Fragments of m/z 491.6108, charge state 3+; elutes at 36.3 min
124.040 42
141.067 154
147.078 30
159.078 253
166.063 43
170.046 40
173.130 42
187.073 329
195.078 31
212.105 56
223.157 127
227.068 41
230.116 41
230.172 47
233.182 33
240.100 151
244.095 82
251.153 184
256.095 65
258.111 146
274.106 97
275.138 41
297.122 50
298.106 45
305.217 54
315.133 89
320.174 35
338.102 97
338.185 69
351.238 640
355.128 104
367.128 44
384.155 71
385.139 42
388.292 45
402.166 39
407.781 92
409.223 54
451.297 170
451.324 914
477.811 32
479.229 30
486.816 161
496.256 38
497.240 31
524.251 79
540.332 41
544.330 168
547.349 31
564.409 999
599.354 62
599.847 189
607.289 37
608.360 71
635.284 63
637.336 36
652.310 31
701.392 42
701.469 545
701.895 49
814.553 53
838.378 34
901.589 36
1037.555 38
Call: (ac)-TNQESAVHLK(tmtpro)
Assignment confidence: confident
PTMs: acetylation on the N-terminus and a TMTpro tag on K10 | Calculated monoisotopic mass: 1471.7955 Da | Bond coverage: 5 of 9 | Source protein: Isoform 1 of Cytosolic 5'-nucleotidase 3A (Nt5c3a, Q9D020-1) | Position in protein: 2-11 | Measured neutral mass: 1471.811 Da | Residues whose order the peaks leave open: T1-N2, E4-V7
Fragment assignments: 141.067 (int. SA-18); 159.078 (int. SA); 223.157 (int. HL-28); 230.116 (a2); 240.100 (b2-18); 251.153 (int. HL); 258.111 (b2); 305.217 (intact tag); 351.238 (y3(2+)); 451.324 (y1); 544.330 (y7(2+)); 564.409 (y2); 599.354 (y8-18(2+)); 599.847 (y8-17(2+)); 608.360 (y8(2+)); 701.469 (y3)

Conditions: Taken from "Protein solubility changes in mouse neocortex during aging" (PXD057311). The sample was obtained from Mus musculus. Sample conditions: run type: fraction series; material: neocortex; fraction: basic pH fraction 42. Protease used: trypsin. The fragmentation method was HCD, and the measurements were made on Orbitrap Exploris 480.